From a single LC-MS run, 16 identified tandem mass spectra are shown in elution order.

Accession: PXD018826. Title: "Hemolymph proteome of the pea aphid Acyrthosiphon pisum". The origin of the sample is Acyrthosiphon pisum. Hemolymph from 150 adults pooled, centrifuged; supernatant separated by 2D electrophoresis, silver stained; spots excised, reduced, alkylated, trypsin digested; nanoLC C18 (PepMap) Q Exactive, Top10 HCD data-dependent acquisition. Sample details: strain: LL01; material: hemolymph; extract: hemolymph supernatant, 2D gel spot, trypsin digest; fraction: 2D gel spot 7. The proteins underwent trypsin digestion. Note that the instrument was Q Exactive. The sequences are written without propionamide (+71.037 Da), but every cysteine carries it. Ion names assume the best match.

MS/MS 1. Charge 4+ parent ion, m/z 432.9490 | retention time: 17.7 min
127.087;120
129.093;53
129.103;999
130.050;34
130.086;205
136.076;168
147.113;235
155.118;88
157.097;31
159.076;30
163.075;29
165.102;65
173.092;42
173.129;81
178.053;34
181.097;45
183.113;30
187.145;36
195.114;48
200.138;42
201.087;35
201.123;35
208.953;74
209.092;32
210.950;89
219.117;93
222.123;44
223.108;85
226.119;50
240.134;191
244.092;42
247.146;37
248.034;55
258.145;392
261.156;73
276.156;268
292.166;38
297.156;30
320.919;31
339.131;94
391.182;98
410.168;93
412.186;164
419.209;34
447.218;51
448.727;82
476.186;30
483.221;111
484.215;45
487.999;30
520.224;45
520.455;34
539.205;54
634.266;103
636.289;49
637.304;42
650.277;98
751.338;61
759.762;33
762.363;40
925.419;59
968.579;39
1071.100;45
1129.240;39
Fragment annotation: 147.11 = y1+ +K, 276.16 = y2+ +E, 391.18 = y3+ +D, 520.22 = y4+ +E, 634.27 = y5+ +N, 762.36 = y6+ +K, 925.42 = y7+ +Y, 476.19 = b4+, 484.22 = b8++, 129.10 = y1-H2O+, 130.09 = y1-NH3+, 258.15 = y2-H2O+, 183.11 = b2-CH4SO+, 297.16 = b3-CH4SO+, 483.22 = b5-CH4SO+, 219.12 = a2+, 136.08 = imm. Y
Candidates:
#1 M[Oxidation]VNDAEKYKNEDEK	high
Molecular formula: C71H113N19O29S | Mass error: -0.2 ppm | Intensity explained: 52% | Backbone bonds with an ion: 8 of 13

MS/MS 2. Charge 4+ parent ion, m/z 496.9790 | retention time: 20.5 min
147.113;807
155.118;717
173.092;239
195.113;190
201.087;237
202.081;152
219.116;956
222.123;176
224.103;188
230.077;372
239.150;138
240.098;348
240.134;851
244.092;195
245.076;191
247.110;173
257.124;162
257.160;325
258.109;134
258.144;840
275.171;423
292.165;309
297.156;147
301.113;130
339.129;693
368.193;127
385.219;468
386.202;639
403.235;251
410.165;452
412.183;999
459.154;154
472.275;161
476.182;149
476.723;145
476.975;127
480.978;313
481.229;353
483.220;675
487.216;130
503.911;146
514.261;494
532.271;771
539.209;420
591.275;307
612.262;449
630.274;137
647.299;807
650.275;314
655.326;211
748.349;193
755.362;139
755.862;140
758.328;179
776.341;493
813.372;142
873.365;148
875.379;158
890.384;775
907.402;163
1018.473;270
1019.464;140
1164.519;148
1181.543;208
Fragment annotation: 147.11 = y1+ +K, 275.17 = y2+ +Q, 532.27 = y4+ +EQ, 647.30 = y5+ +D, 776.34 = y6+ +E, 890.38 = y7+ +N, 1018.47 = y8+ +K, 1181.54 = y9+ +Y, 591.28 = y9++, 655.33 = y10++ +K, 755.36 = y12++ +AE, 503.91 = y12+++, 247.11 = b2+ +M[Oxidation]V, 476.18 = b4+ +ND, 257.16 = y2-H2O+, 258.14 = y2-NH3+, 385.22 = y3-H2O+, 386.20 = y3-NH3+, 514.26 = y4-H2O+, 630.27 = y5-NH3+, 758.33 = y6-H2O+, 873.37 = y7-NH3+, 1164.52 = y9-NH3+, 297.16 = b3-CH4SO+, 412.18 = b4-CH4SO+, 459.15 = b4-NH3+, 483.22 = b5-CH4SO+, 612.26 = b6-CH4SO+, 219.12 = a2+, 480.98 = precursor-CH4SO++++, 173.09 = int AE-CO, 201.09 = int AE, 202.08 = int ND-CO, 230.08 = int ND, 240.10 = int EQ-H2O, 244.09 = int NE, 245.08 = int ED, 257.12 = int QQ, 258.11 = int EQ, 292.17 = int KY, 301.11 = int NDA, 487.22 = int KNED, 481.23 = precursor-CH4SO++++ M+1, 755.86 = y12++ M+1
Candidates:
#1 M[Oxidation]VNDAEKYKNEDEQQK	high
Molecular formula: C81H129N23O33S | Mass error: +1.3 ppm | Intensity explained: 73% | Backbone bonds with an ion: 11 of 15

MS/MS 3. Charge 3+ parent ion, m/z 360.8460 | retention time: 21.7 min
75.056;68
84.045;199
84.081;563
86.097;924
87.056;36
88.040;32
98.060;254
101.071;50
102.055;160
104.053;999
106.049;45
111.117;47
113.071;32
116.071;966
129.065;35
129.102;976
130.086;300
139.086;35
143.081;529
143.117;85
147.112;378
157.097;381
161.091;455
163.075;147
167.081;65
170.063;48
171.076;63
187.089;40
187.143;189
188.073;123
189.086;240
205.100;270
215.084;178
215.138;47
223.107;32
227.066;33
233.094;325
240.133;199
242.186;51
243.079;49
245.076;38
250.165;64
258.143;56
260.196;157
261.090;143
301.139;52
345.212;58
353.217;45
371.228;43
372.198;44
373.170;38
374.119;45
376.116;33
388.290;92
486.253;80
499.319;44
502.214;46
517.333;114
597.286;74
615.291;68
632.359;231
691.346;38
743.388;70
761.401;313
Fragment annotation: 147.11 = y1+ +K, 260.20 = y2+ +I, 388.29 = y3+ +K, 517.33 = y4+ +E, 632.36 = y5+ +D, 761.40 = y6+ +E, 189.09 = b2+ +ST, 129.10 = y1-H2O+, 130.09 = y1-NH3+, 242.19 = y2-H2O+, 499.32 = y4-H2O+, 250.17 = y4-H2O++, 743.39 = y6-H2O+, 372.20 = y6-H2O++, 171.08 = b2-H2O+, 161.09 = a2+, 353.22 = int EKI-H2O, 371.23 = int EKI, 373.17 = int DEK, 374.12 = int EDE, 376.12 = int MED, 486.25 = int DEKI, 502.21 = int EDEK, 84.05 = imm. E-H2O, 84.08 = imm. K-NH3, 86.10 = imm. L/I, 88.04 = imm. D, 102.06 = imm. E, 104.05 = imm. M
Candidates:
#1 STMEDEKIK	high
Molecular formula: C44H77N11O18S | Mass error: -0.7 ppm | Intensity explained: 58% | Backbone bonds with an ion: 7 of 8

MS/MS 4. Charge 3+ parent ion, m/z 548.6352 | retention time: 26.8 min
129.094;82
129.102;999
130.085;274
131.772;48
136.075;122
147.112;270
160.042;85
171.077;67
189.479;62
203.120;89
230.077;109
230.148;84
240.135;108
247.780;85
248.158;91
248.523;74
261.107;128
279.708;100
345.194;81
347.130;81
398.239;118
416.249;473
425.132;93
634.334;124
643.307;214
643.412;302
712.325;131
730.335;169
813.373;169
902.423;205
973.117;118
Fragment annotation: 147.11 = y1+ +K, 248.16 = y2+ +T, 416.25 = y4+ +PA, 643.41 = y6+ +VK, 643.31 = b5+, 730.34 = b6+ +S, 902.42 = b8+ +TA, 129.10 = y1-H2O+, 130.09 = y1-NH3+, 230.15 = y2-H2O+, 398.24 = y4-H2O+, 712.33 = b6-H2O+, 813.37 = b7-H2O+
Candidates:
#1 IRDEESTAVVKPATK	high
Molecular formula: C70H122N20O25 | Mass error: -3.2 ppm | Intensity explained: 68% | Backbone bonds with an ion: 7 of 14

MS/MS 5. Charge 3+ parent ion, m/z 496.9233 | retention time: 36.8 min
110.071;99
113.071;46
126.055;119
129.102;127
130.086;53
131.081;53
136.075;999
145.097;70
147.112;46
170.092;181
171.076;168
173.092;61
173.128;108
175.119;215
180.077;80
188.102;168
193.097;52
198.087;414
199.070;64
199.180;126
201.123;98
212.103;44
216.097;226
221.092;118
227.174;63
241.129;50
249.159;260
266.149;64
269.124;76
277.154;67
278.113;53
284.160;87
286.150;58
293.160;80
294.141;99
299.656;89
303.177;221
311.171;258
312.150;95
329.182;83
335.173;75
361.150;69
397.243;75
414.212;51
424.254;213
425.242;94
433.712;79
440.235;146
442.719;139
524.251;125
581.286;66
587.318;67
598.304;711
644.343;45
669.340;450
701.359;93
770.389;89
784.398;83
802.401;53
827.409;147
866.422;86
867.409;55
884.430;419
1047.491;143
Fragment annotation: 175.12 = y1+ +R, 303.18 = y2+ +Q, 440.24 = y3+ +H, 598.30 = y5+ +TG, 299.66 = y5++, 669.34 = y6+ +A, 335.17 = y6++, 770.39 = y7+ +T, 827.41 = y8+ +G, 414.21 = y8++, 884.43 = y9+ +G, 442.72 = y9++, 1047.49 = y10+ +Y, 524.25 = y10++, 216.10 = b2+ +QS, 329.18 = b3+ +I, 286.15 = y2-NH3+, 866.42 = y9-H2O+, 867.41 = y9-NH3+, 433.71 = y9-H2O++, 198.09 = b2-H2O+, 199.07 = b2-NH3+, 311.17 = b3-H2O+, 424.25 = b4-H2O+, 425.24 = b4-NH3+, 587.32 = b5-H2O+, 644.34 = b6-H2O+, 701.36 = b7-H2O+, 802.40 = b8-H2O+, 188.10 = a2+, 145.10 = int TA-CO, 173.09 = int TA, 173.13 = int SI-CO, 193.10 = int YG-CO, 199.18 = int IL-CO, 201.12 = int SI, 221.09 = int YG, 227.17 = int IL, 249.16 = int LY-CO, 277.15 = int LY, 278.11 = int YGG, 110.07 = imm. H, 136.08 = imm. Y
Candidates:
#1 QSILYGGTATGHQR	high
Molecular formula: C63H101N21O21 | Mass error: -0.0 ppm | Intensity explained: 80% | Backbone bonds with an ion: 11 of 13

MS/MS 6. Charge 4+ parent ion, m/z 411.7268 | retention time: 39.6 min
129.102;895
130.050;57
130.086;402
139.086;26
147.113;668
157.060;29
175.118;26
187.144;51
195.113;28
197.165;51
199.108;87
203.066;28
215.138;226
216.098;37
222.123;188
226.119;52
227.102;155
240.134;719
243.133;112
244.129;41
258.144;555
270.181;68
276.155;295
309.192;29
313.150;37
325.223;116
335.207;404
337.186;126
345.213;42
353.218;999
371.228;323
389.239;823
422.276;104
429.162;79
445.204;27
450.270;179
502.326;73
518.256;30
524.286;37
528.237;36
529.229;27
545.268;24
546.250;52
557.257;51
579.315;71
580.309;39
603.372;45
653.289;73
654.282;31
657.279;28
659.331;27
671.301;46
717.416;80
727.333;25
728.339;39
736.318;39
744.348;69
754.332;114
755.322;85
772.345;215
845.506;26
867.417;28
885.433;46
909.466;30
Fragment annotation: 147.11 = y1+ +K, 276.16 = y2+ +E, 389.24 = y3+ +L, 502.33 = y4+ +I, 603.37 = y5+ +T, 717.42 = y6+ +N, 845.51 = y7+ +K, 524.29 = y9++ +SD, 258.14 = b2+ +EK, 371.23 = b3+ +I, 129.10 = y1-H2O+, 130.09 = y1-NH3+, 240.13 = b2-H2O+, 353.22 = b3-H2O+, 450.27 = b4-H2O+, 579.32 = b5-H2O+, 909.47 = b8-H2O+, 187.14 = int TI-CO, 199.11 = int PE-CO, 203.07 = int SD, 215.14 = int TI, 216.10 = int NT, 227.10 = int PE, 243.13 = int LE, 244.13 = int DK, 429.16 = int PESD, 445.20 = int SDKN, 557.26 = int PESDK, 671.30 = int PESDKN
Candidates:
#1 EKIPESDKNTILEK	high
Molecular formula: C71H122N18O26 | Mass error: +0.2 ppm | Intensity explained: 75% | Backbone bonds with an ion: 10 of 13

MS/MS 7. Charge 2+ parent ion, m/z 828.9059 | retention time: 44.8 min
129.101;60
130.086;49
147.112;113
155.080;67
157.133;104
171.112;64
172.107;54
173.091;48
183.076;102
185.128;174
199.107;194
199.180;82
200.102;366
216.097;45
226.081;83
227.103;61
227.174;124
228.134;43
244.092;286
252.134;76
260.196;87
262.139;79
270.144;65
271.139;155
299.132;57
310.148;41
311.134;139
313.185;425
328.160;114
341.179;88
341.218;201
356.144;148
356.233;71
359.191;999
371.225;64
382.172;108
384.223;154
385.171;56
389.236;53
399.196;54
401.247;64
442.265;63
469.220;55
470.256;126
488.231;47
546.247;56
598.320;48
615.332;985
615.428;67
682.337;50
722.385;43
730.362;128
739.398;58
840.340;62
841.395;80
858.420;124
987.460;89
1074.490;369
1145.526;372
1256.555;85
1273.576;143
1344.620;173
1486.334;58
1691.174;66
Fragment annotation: 147.11 = y1+ +K, 260.20 = y2+ +L, 389.24 = y3+ +E, 615.33 = y5+ +PE, 730.36 = y6+ +D, 858.42 = y7+ +Q, 987.46 = y8+ +E, 1074.49 = y9+ +S, 1145.53 = y10+ +A, 1273.58 = y11+ +Q, 1344.62 = y12+ +A, 185.13 = b2+ +IA, 313.19 = b3+ +Q, 384.22 = b4+ +A, 129.10 = y1-H2O+, 130.09 = y1-NH3+, 371.23 = y3-H2O+, 841.40 = y7-NH3+, 1256.56 = y11-NH3+, 157.13 = a2+, 172.11 = int AQ-CO, 199.11 = int PE-CO, 200.10 = int AQ, 216.10 = int QD-CO, 227.10 = int PE, 244.09 = int QD, 271.14 = int AQA, 328.16 = int QAQ, 356.14 = int PEE, 399.20 = int AQAQ
Candidates:
#1 IAQAQASEQDPEELK	high
Molecular formula: C69H113N19O28 | Mass error: -1.8 ppm | Intensity explained: 61% | Backbone bonds with an ion: 12 of 14

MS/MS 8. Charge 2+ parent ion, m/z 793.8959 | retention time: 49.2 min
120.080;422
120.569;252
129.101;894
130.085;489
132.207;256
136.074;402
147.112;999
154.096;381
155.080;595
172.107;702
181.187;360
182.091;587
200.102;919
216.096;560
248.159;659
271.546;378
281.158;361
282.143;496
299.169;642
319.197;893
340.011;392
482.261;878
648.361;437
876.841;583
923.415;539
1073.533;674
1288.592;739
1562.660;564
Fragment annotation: 147.11 = y1+ +K, 248.16 = y2+ +T, 319.20 = y3+ +A, 482.26 = y4+ +Y, 1073.53 = y9+, 1288.59 = y11+ +TN, 200.10 = b2+ +QA, 299.17 = b3+ +V, 129.10 = y1-H2O+, 130.09 = y1-NH3+, 182.09 = b2-H2O+, 281.16 = b3-H2O+, 282.14 = b3-NH3+, 172.11 = a2+, 216.10 = int TN, 120.08 = imm. F, 136.07 = imm. Y
Candidates:
#1 QAVTNTQNTFYATK	high
Molecular formula: C69H107N19O24 | Mass error: +2.3 ppm | Intensity explained: 70% | Backbone bonds with an ion: 7 of 13

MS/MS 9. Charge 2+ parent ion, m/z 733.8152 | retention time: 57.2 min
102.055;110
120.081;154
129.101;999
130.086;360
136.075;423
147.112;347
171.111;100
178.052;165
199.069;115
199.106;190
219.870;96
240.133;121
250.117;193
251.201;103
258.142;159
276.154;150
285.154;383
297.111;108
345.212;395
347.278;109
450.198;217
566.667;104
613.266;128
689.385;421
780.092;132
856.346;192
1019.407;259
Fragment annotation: 147.11 = y1+ +K, 276.15 = y2+ +E, 450.20 = y3+ +C, 613.27 = y4+ +Y, 856.35 = y6+ +EN, 1019.41 = y7+ +Y, 171.11 = b2+ +IG, 285.15 = b3+ +N, 129.10 = y1-H2O+, 130.09 = y1-NH3+, 258.14 = y2-H2O+, 102.06 = imm. E, 136.08 = imm. Y
Candidates:
#1 IGNYYENYCEK	high
Molecular formula: C65H91N15O22S | Mass error: -1.7 ppm | Intensity explained: 61% | Backbone bonds with an ion: 8 of 10

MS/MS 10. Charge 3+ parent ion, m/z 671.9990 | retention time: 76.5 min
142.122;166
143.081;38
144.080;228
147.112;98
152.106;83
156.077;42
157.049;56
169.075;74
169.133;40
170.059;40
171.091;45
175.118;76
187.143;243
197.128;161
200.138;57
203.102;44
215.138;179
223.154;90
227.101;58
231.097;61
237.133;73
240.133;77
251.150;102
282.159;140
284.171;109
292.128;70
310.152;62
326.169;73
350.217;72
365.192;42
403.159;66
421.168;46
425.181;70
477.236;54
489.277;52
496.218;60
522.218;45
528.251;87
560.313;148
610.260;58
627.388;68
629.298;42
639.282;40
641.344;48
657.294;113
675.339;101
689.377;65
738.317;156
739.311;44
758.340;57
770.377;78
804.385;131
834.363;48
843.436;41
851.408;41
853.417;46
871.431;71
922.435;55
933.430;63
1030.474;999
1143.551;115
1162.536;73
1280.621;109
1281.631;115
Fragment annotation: 175.12 = y1+ +R, 489.28 = y4+ +SNI, 560.31 = y5+ +A, 675.34 = y6+ +D, 804.39 = y7+ +E, 933.43 = y8+ +E, 1030.47 = y9+ +P, 1143.55 = y10+ +I, 1280.62 = y11+ +H, 215.14 = b2+ +LT, 871.43 = b7+, 197.13 = b2-H2O+, 326.17 = b3-H2O+, 853.42 = b7-H2O+, 187.14 = a2+, 843.44 = a7+, 203.10 = int TE-CO, 223.15 = int HI-CO, 227.10 = int PE, 231.10 = int TE, 237.13 = int VH, 251.15 = int HI, 292.13 = int YQ, 350.22 = int VHI, 365.19 = int QVH, 403.16 = int EYQ-H2O, 421.17 = int EYQ, 522.22 = int TEYQ, 528.25 = int YQVH, 1281.63 = y11+ M+1
Candidates:
#1 LTEYQVHIPEEDASNIR	high
Molecular formula: C87H136N24O31 | Mass error: -2.6 ppm | Intensity explained: 59% | Backbone bonds with an ion: 10 of 16

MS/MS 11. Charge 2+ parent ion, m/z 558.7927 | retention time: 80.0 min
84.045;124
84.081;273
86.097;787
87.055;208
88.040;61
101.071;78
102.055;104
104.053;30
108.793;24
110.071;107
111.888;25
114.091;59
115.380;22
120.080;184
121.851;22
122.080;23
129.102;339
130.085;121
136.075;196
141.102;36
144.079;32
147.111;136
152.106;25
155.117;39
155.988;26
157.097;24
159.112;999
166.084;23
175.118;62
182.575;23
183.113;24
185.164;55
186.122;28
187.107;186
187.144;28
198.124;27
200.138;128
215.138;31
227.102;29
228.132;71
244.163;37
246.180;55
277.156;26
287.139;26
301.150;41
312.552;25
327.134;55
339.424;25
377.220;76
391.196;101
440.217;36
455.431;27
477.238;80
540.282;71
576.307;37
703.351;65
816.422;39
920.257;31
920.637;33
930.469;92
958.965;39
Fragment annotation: 147.11 = y1+ +K, 246.18 = y2+ +V, 377.22 = y3+ +M, 540.28 = y4+ +Y, 703.35 = y5+ +Y, 816.42 = y6+ +L, 930.47 = y7+ +N, 187.11 = b2+ +SV, 301.15 = b3+ +N, 129.10 = y1-H2O+, 130.09 = y1-NH3+, 159.11 = a2+, 200.14 = int NL-CO, 228.13 = int NL, 327.13 = int YY, 391.20 = int NLY, 440.22 = int LYY, 84.08 = imm. K-NH3, 86.10 = imm. L/I, 87.06 = imm. N, 104.05 = imm. M, 136.08 = imm. Y
Candidates:
#1 SVNLYYMVK	high
Molecular formula: C52H81N11O14S | Mass error: +2.1 ppm | Intensity explained: 70% | Backbone bonds with an ion: 7 of 8

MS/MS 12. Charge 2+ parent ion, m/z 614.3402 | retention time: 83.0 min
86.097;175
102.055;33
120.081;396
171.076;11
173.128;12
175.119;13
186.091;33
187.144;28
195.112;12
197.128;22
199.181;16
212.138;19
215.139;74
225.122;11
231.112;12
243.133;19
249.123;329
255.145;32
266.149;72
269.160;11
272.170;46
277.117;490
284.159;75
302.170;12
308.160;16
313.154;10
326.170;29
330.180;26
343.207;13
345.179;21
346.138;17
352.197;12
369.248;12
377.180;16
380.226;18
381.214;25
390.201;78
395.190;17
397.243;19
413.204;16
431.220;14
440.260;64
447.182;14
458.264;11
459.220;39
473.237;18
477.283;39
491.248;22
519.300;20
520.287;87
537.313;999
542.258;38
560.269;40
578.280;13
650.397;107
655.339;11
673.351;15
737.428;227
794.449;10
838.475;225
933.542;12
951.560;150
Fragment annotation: 175.12 = y1+ +R, 272.17 = y2+ +P, 343.21 = y3+ +A, 440.26 = y4+ +P, 537.31 = y5+ +P, 269.16 = y5++, 650.40 = y6+ +I, 737.43 = y7+ +S, 838.48 = y8+ +T, 951.56 = y9+ +L, 277.12 = b2+ +FE, 390.20 = b3+ +L, 491.25 = b4+ +T, 578.28 = b5+ +S, 255.15 = y2-NH3+, 520.29 = y5-NH3+, 933.54 = y9-H2O+, 473.24 = b4-H2O+, 560.27 = b5-H2O+, 673.35 = b6-H2O+, 249.12 = a2+, 187.14 = int LT-CO, 195.11 = int PP, 197.13 = int LT-H2O, 215.14 = int LT, 225.12 = int EL-H2O, 243.13 = int EL, 266.15 = int PPA, 284.16 = int LTS-H2O, 302.17 = int LTS, 86.10 = imm. L/I, 102.06 = imm. E, 120.08 = imm. F
Candidates:
#1 FELTSIPPAPR	high
Molecular formula: C57H90N14O16 | Mass error: -0.1 ppm | Intensity explained: 88% | Backbone bonds with an ion: 9 of 10

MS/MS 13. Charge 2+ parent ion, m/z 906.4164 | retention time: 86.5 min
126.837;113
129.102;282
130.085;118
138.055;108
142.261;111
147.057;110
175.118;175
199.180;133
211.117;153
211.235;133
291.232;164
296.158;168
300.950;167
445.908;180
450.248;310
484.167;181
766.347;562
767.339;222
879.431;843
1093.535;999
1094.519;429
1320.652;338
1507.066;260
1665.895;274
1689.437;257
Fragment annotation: 175.12 = y1+ +R, 450.25 = y3+ +QF, 766.35 = y6+ +NSD, 879.43 = y7+ +L, 1093.54 = y9+ +DV, 1320.65 = y11+ +NI
Candidates:
#1 SETCNIDVLNSDQFR	fairly high
Molecular formula: C74H118N22O29S | Mass error: +1.5 ppm | Intensity explained: 48% | Backbone bonds with an ion: 6 of 14

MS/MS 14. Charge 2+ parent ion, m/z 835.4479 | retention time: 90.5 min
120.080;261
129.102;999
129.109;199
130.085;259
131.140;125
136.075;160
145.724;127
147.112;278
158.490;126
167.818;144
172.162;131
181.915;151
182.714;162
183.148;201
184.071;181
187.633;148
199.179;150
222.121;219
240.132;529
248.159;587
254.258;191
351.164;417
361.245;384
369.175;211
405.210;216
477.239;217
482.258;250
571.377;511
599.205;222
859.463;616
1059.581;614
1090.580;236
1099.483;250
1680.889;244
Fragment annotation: 147.11 = y1+ +K, 248.16 = y2+ +T, 361.25 = y3+ +I, 571.38 = y5+ +PI, 859.46 = y7+ +CN, 1059.58 = y9+ +SI, 240.13 = b2+ +[Gln->pyro-Glu]-QK, 369.18 = b3+ +E, 482.26 = b4+ +L, 129.10 = y1-H2O+, 130.09 = y1-NH3+, 222.12 = b2-H2O+, 351.16 = b3-H2O+
Candidates:
#1 [Gln->pyro-Glu]-QKELESICNPIITK	high
Molecular formula: C73H124N18O24S | Mass error: +3.3 ppm | Intensity explained: 60% | Backbone bonds with an ion: 9 of 13

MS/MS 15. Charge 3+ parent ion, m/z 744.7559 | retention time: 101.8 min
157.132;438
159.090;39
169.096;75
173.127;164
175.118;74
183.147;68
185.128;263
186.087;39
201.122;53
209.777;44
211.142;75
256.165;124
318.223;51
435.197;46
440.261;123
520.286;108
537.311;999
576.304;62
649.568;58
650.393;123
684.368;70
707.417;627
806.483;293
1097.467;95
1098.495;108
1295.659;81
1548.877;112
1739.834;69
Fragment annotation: 175.12 = y1+ +R, 440.26 = y4+ +PAP, 537.31 = y5+ +P, 650.39 = y6+ +I, 707.42 = y7+ +G, 806.48 = y8+ +V, 1548.88 = y15+, 185.13 = b2+ +AI, 256.17 = b3+ +A, 684.37 = b7+, 520.29 = y5-NH3+, 1295.66 = b13-H2O+, 157.13 = a2+, 169.10 = int PA, 173.13 = int SL-CO, 183.15 = int PL-CO, 186.09 = int GQ, 201.12 = int SL, 211.14 = int PL
Candidates:
#1 AIAADNKPLGQFSLVGIPPAPR	fairly high
Molecular formula: C102H166N28O28 | Mass error: +1.4 ppm | Intensity explained: 87% | Backbone bonds with an ion: 9 of 21

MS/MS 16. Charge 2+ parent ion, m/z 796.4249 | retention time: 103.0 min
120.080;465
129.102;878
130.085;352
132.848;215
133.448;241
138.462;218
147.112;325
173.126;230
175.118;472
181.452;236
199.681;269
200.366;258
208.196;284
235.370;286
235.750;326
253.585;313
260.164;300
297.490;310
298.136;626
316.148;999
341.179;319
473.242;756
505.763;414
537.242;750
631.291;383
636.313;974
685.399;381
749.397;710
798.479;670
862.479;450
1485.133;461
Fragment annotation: 175.12 = y1+ +R, 537.24 = y5+, 636.31 = y6+ +V, 749.40 = y7+ +L, 862.48 = y8+ +L, 316.15 = b3+ +LSD, 631.29 = b6+ +ISD, 473.24 = y5-CH4SO+, 685.40 = y7-CH4SO+, 798.48 = y8-CH4SO+, 298.14 = b3-H2O+, 173.13 = a2+
Candidates:
#1 LSDISDVLLVGGM[Oxidation]TR	high
Molecular formula: C67H118N18O24S | Mass error: +4.1 ppm | Intensity explained: 53% | Backbone bonds with an ion: 7 of 14